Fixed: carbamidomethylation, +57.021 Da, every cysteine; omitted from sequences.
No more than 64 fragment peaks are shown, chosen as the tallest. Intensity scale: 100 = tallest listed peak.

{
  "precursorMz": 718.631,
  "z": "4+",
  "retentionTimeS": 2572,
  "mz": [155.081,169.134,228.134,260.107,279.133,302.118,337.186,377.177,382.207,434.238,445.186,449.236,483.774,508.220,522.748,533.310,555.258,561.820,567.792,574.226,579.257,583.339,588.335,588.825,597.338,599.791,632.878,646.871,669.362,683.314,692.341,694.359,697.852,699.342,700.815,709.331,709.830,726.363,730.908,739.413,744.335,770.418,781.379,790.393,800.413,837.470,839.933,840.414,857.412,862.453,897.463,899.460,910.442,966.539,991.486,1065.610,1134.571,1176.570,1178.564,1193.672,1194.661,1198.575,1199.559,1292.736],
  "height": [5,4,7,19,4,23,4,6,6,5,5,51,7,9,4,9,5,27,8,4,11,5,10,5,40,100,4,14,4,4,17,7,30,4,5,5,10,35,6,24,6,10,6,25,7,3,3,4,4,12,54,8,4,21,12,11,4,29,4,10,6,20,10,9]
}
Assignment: KAVQGGGATPVVGAVQGPVPGM[Oxidation]PPMTQAPR
Assignment confidence: strong, 90%
Could also be: nothing close
Mods: oxidation on M22 | Intensity explained: 73%
Ion assignments: 599.791 [y11^2+], 897.463 [y8], 449.236 [y8^2+], 597.338 [b14^2+], 726.363 [y14^2+], 697.852 [y13^2+], 561.820 [b13^2+], 790.393 [y15^2+], 739.413 [b17^2+], 302.118 [internal PGM[Oxidation]], 966.539 [b11], 1198.575 [y11], 646.871 [b15^2+], 1065.610 [b12], 1193.672 [b14], 770.418 [b9], 588.335 [b14-H2O^2+], 1292.736 [b15], 533.310 [b12^2+], 567.792 [y11-CH4SO^2+], 800.413 [y7], 228.134 [internal VQ], 694.359 [y14-CH4SO^2+], 483.774 [b11^2+], 781.379 [y15-H2O^2+], 382.207 [internal VQGP], 155.081 [internal GP], 588.825 [b14-NH3^2+], 434.238 [b10^2+], 555.258 [internal PPMTQ], 522.748 [y9^2+], 1134.571 [y11-CH4SO], 837.470 [b19^2+], 839.933 [y16^2+]

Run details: Sample source (organism): Homo sapiens. Proteins were proteolysed with trypsin. Ions fragmented via HCD.